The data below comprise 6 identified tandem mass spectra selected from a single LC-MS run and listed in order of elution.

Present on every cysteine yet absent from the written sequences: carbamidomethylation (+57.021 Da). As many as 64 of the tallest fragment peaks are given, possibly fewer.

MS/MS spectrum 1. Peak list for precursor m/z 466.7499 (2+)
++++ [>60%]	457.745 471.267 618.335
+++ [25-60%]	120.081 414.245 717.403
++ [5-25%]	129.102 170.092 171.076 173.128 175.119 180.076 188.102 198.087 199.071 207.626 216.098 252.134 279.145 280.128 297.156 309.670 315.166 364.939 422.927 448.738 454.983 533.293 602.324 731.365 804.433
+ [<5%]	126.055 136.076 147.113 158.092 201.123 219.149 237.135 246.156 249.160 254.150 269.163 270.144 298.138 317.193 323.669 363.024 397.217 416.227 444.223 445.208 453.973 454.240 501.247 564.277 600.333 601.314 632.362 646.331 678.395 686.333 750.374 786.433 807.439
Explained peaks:
- 175.119: y1
- 246.156: y2
- 317.193: y3
- 414.245: y4
- 207.626: y4++
- 471.267: y5
- 618.335: y6
- 309.670: y6++
- 717.403: y7
- 804.433: y8
- 216.098: b2
- 315.166: b3
- 158.092: y1-NH3
- 397.217: y4-NH3
- 454.240: y5-NH3
- 601.314: y6-NH3
- 198.087: b2-H2O
- 199.071: b2-NH3
- 297.156: b3-H2O
- 298.138: b3-NH3
- 444.223: b4-H2O
- 445.208: b4-NH3
- 501.247: b5-H2O
- 188.102: a2
- 457.745: precursor-H2O++
- 120.081: imm F
Matches:
* QSVFGPAAR	99%
Molecular formula: C41H65N13O12
Calculated mass: 931.4876 Da
Precursor error: -2.5 ppm
Taxon: Homo sapiens
Neutral mass: 931.485 Da

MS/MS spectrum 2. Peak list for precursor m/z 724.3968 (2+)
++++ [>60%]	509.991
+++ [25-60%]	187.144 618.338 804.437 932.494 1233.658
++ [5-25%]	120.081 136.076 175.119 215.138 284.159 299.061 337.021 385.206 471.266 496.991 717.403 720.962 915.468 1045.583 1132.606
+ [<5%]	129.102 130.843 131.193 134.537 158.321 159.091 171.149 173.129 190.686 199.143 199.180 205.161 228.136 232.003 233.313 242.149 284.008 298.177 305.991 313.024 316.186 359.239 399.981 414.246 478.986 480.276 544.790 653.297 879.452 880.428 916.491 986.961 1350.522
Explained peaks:
- 175.119: y1
- 414.246: y4
- 471.266: y5
- 618.338: y6
- 717.403: y7
- 804.437: y8
- 932.494: y9
- 1045.583: y10
- 1132.606: y11
- 1233.658: y12
- 215.138: b2
- 316.186: b3
- 915.468: y9-NH3
- 298.177: b3-H2O
- 385.206: b4-H2O
- 187.144: a2
- 242.149: internal LQ
- 120.081: imm F
Matches:
* TITSLQSVFGPAAR	99%
Molecular formula: C64H106N18O20
Calculated mass: 1446.7831 Da
Precursor error: -2.8 ppm
Taxon: Homo sapiens
Neutral mass: 1446.779 Da

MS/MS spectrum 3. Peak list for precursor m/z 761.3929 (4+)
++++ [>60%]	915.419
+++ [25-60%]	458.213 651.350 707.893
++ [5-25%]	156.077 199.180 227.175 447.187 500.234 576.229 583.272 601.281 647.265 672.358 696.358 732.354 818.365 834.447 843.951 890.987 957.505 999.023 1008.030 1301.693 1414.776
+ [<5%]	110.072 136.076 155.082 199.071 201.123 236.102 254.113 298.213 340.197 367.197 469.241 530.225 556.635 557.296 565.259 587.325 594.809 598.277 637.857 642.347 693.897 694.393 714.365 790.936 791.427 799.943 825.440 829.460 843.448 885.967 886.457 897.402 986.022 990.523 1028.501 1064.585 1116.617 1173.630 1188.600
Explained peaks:
- 156.077: y1
- 340.197: y3
- 469.241: y4
- 598.277: y5
- 818.365: y7
- 915.419: y8
- 458.213: y8++
- 1028.501: y9
- 227.175: b2
- 298.213: b3
- 829.460: b8
- 1116.617: b11
- 1173.630: b12
- 587.325: b12++
- 1301.693: b13
- 651.350: b13++
- 1414.776: b14
- 707.893: b14++
- 799.943: b16++
- 843.448: b17++
- 957.505: b19++
- 1008.030: b20++
- 672.358: b20+++
- 897.402: y8-H2O
- 642.347: b13-H2O++
- 790.936: b16-H2O++
- 791.427: b16-NH3++
- 834.447: b17-H2O++
- 890.987: b18-H2O++
- 999.023: b20-H2O++
- 199.180: a2
- 155.082: internal PG
- 201.123: internal SL
- 447.187: internal PGYE
- 500.234: internal PSSLD
- 576.229: internal PGYEE
- 601.281: internal PSSLDT
- 647.265: internal PGYEEA
- 110.072: imm H
- 136.076: imm Y
- 843.951: b17++ isotope
Matches:
* ILAVAHSHSSLGQLPSSLDTLPGYEEALH	99%
Molecular formula: C135H212N36O44
Calculated mass: 3041.5458 Da
Precursor error: -1.1 ppm
Taxon: Homo sapiens
Neutral mass: 3041.542 Da

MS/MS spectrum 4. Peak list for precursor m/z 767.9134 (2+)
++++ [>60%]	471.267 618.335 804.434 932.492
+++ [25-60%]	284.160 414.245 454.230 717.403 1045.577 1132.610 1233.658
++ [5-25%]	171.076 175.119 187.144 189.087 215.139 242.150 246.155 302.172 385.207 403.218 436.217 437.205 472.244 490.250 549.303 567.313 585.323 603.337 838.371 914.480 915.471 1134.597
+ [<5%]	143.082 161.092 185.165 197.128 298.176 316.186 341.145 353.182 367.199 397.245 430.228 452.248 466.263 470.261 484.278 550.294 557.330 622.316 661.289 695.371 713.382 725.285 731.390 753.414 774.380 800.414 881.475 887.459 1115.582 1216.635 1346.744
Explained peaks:
- 175.119: y1
- 246.155: y2
- 414.245: y4
- 471.267: y5
- 618.335: y6
- 717.403: y7
- 804.434: y8
- 932.492: y9
- 1045.577: y10
- 1132.610: y11
- 1233.658: y12
- 1346.744: y13
- 189.087: b2
- 302.172: b3
- 403.218: b4
- 490.250: b5
- 603.337: b6
- 731.390: b7
- 914.480: y9-H2O
- 915.471: y9-NH3
- 1115.582: y11-NH3
- 1216.635: y12-NH3
- 171.076: b2-H2O
- 284.160: b3-H2O
- 385.207: b4-H2O
- 472.244: b5-H2O
- 585.323: b6-H2O
- 713.382: b7-H2O
- 800.414: b8-H2O
- 161.092: a2
- 143.082: internal AA
- 187.144: internal TI-CO
- 197.128: internal TI-H2O
- 215.139: internal TI
- 242.150: internal LQ
- 298.176: internal TIT-H2O
- 316.186: internal TIT
- 430.228: internal TSLQ
Matches:
* STITSLQSVFGPAAR	99%
Molecular formula: C67H111N19O22
Calculated mass: 1533.8151 Da
Precursor error: -1.9 ppm
Taxon: Homo sapiens
Neutral mass: 1533.812 Da

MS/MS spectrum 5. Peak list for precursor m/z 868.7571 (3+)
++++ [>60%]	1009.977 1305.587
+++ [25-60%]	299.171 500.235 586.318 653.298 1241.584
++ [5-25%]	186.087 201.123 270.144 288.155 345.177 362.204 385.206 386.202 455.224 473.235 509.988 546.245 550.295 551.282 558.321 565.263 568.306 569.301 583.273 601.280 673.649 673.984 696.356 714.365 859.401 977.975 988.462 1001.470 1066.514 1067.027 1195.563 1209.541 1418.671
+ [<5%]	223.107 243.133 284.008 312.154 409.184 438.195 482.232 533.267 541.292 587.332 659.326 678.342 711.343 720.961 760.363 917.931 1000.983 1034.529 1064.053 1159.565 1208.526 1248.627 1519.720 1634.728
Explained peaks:
- 409.184: y3
- 546.245: y4
- 659.326: y5
- 859.401: y7
- 1208.526: y10
- 1305.587: y11
- 653.298: y11++
- 1418.671: y12
- 1519.720: y13
- 760.363: y13++
- 917.931: y16++
- 1009.977: y18++
- 1066.514: y19++
- 288.155: b3
- 345.177: b4
- 473.235: b5
- 586.318: b6
- 1241.584: y11-CH4SO
- 977.975: y18-CH4SO++
- 1001.470: y18-NH3++
- 270.144: b3-H2O
- 455.224: b5-H2O
- 568.306: b6-H2O
- 558.321: a6
- 186.087: internal GQ
- 201.123: internal SL
- 299.171: internal LGQ
- 385.206: internal LPSS
- 386.202: internal SLGQ
- 500.235: internal PSSLD
- 601.280: internal PSSLDT
Matches:
* SSLGQLPSSLDTLPGYEEALHM[Oxidation]SR	99%
Molecular formula: C111H178N30O40S
Calculated mass: 2603.2537 Da
Precursor error: -1.6 ppm
Taxon: Homo sapiens
Neutral mass: 2603.249 Da

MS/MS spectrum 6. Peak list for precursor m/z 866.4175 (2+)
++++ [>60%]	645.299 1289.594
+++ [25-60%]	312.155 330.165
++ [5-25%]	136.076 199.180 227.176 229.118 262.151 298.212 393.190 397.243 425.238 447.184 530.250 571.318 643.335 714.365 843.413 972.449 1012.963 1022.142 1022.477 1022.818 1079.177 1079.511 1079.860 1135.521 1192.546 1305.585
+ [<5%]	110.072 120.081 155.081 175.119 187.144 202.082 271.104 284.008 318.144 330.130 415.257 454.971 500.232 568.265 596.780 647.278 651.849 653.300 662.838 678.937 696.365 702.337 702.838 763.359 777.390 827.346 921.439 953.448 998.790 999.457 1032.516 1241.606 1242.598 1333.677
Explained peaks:
- 175.119: y1
- 262.151: y2
- 393.190: y3
- 530.250: y4
- 643.335: y5
- 714.365: y6
- 843.413: y7
- 972.449: y8
- 1135.521: y9
- 568.265: y9++
- 1192.546: y10
- 596.780: y10++
- 1289.594: y11
- 645.299: y11++
- 229.118: b2
- 330.165: b3
- 696.365: y6-H2O
- 312.155: b3-H2O
- 425.238: b4-H2O
- 155.081: internal PG
- 318.144: internal PGY
- 330.130: internal EEA
- 447.184: internal PGYE
- 110.072: imm H
- 136.076: imm Y
Matches:
* LDTLPGYEEALHMSR	99%
Molecular formula: C75H118N20O25S
Calculated mass: 1730.8298 Da
Precursor error: -5.4 ppm
Taxon: Homo sapiens
Neutral mass: 1730.820 Da

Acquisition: The material is from Homo sapiens. Acquired with HCD fragmentation.